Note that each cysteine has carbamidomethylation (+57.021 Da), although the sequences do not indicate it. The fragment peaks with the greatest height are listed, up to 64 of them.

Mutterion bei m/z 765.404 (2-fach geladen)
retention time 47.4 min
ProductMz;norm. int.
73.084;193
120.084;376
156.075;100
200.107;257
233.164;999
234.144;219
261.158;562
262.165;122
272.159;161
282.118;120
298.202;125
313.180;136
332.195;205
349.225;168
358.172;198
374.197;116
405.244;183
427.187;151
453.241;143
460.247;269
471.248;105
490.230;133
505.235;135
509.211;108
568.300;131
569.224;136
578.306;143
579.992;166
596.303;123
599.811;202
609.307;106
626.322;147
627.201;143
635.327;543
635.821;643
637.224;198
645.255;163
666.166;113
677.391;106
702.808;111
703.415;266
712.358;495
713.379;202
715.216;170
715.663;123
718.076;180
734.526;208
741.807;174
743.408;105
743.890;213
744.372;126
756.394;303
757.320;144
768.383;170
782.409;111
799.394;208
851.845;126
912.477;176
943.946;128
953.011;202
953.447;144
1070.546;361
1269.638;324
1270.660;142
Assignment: FIAQGTLSGSYK(carb)SK [0.85]; or FIAQGTLSGSYKSK(carb) [0.05]
The fragments leave the site open.
Modifications: carbamylation on K12
Molecular formula: C68H108N18O22
Theoretical neutral mass: 1528.7886 Da
Intensity explained: 46%
Backbone bonds with an ion: 9 of 13
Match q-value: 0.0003
Species: Haloferax mediterranei
Neutral mass: 1528.793 Da
Stretches of unproven order: F1-I2, G5-T6, G9-S10, S13-K14
Annotated peaks (top candidate):
y2: 234.14
y3: 405.24
y4: 568.30
y6: 712.36
y7: 799.39
y8: 912.48
y10: 1070.55
y11^2: 599.81
y12: 1269.64
y12^2: 635.33
b2: 261.16
b3: 332.20
b4: 460.25
y12-H2O^2: 626.32
a2: 233.16
prec-H2O^2: 756.39
int GTL: 272.16
int AQGT: 358.17
imm(F): 120.08

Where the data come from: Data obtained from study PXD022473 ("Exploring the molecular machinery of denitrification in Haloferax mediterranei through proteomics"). The sample under study is from Haloferax mediterranei ATCC 33500. The sample: strain: R-4 (ATCC 33500); material: membrane fraction (detergent micelles); genotype: wild type; treatment: anaerobic with 50 mM nitrate (denitrifying); time: 6 days anaerobic incubation; medium: 20% salt water with 0.5% yeast extract; extract: Triton X-100 solubilised membrane proteins; method: reversed-phase peptide LC, positive ESI QTOF, Auto MS/MS. Cleavage enzyme: trypsin. Fragmentation used: CID.